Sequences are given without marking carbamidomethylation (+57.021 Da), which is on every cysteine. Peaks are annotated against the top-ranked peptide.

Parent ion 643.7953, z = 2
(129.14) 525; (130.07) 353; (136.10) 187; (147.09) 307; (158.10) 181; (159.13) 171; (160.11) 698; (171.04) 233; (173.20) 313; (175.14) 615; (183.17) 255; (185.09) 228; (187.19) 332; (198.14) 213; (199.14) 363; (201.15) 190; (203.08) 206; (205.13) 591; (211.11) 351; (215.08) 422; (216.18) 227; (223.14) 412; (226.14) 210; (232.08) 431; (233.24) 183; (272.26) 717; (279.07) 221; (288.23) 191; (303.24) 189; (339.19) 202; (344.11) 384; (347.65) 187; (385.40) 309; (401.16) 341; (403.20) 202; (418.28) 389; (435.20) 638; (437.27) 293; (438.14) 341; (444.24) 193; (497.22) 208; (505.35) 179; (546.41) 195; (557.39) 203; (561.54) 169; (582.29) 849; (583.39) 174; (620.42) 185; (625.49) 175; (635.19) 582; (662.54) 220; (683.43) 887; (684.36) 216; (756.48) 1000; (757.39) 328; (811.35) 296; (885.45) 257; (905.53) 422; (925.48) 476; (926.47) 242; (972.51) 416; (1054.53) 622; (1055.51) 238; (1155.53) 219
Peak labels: 683.43 y5 | 582.29 y4 | 272.26 y2 | 435.20 y3 | 1054.53 y8 | 175.14 y1 | 205.13 a2 | 635.19 precursor-H2O^2 | 925.48 y7 | 215.08 b2-H2O | 344.11 b3-H2O | 811.35 y6 | 926.47 y7 iso1 | 1055.51 y8 iso1 | 1155.53 y9 | 684.36 y5 iso1 | 136.10 immonium Y | 158.10 y1-NH3 | 583.39 y4 iso1
Leading candidate: MTENQTFYPR - firm
Elemental formula: C56H83N15O18S
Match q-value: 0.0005
Stretches of unproven order: none

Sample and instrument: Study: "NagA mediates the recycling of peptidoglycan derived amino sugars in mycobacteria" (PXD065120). Origin (species): Mycolicibacterium smegmatis. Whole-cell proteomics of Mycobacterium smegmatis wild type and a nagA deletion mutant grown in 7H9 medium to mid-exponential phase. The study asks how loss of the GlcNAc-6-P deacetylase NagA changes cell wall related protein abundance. Experimental condition: material: whole cells; medium: Middlebrook 7H9; time: mid-exponential phase (OD600 0.8); genotype: wild type. The sample was digested using trypsin. For these measurements the instrument was Orbitrap Fusion. Fragment tolerance: 0.5 m/z.